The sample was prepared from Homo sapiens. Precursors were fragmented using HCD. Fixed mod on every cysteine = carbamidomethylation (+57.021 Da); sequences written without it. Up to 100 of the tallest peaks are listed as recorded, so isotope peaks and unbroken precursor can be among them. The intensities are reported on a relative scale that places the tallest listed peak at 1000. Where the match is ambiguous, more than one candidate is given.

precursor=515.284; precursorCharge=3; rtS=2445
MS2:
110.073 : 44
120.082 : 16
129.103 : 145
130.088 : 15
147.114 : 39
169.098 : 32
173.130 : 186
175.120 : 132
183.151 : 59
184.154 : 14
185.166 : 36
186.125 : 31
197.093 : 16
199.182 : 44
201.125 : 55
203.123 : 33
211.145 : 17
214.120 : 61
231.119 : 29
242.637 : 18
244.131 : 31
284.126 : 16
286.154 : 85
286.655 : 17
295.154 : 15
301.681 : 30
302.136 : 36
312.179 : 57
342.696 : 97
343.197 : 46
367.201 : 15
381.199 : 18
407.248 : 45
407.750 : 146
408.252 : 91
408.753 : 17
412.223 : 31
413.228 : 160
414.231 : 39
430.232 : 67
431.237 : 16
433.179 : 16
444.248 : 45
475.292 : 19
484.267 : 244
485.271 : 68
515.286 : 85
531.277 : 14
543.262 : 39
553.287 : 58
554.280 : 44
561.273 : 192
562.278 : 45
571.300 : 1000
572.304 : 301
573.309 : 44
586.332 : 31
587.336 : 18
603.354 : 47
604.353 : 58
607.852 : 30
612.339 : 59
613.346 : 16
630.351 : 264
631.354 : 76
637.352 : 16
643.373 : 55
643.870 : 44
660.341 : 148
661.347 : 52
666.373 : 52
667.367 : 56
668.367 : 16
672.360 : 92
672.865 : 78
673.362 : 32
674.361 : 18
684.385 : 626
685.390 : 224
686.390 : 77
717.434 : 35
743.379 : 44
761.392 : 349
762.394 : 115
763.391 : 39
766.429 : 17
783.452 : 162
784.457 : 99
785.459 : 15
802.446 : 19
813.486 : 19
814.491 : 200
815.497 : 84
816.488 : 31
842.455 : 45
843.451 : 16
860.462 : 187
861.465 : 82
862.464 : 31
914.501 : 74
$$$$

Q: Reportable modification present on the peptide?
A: No, none.

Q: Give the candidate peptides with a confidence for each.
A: {"SIKDSVMVLSATHR": 0.99}

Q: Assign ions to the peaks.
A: y5 571.300, y6 684.385, b7 761.392, y5 isotope 572.304, b6 630.351, y4 484.267, y6 isotope 685.390, b8 860.462, a2 173.130, y7 783.452, y3 413.228, y1 175.120, b7 isotope 762.394, y7 isotope 784.457, y6++ 342.696, y12++ 672.360, p+++ 515.286, y5++ 286.154, b8 isotope 861.465, y12++ isotope 672.865, y6 2nd isotope 686.390, b6 isotope 631.354, y8 914.501, y4 isotope 485.271, int KDSV 430.232, b6-H2O 612.339, y5-H2O 553.287, y2 312.179, b2 201.125, y6-H2O 666.373, y6++ isotope 343.197, b8-H2O 842.455, b4 444.248, b7-H2O 743.379, y5 2nd isotope 573.309, immonium H 110.073, b7 2nd isotope 763.391, y3 isotope 414.231, int DSV 302.136, int VM-CO 203.123, y12++ 2nd isotope 673.362, int KD 244.131, b8 2nd isotope 862.464, int VM 231.119, y4++ 242.637, b7++ 381.199, y5++ isotope 286.655, y7-NH3 766.429, int DSVM 433.179, int DSV-H2O 284.126, b8-H2O isotope 843.451, int MVLS 431.237, b6-H2O isotope 613.346, y2-NH3 295.154, y7 2nd isotope 785.459, b5 531.277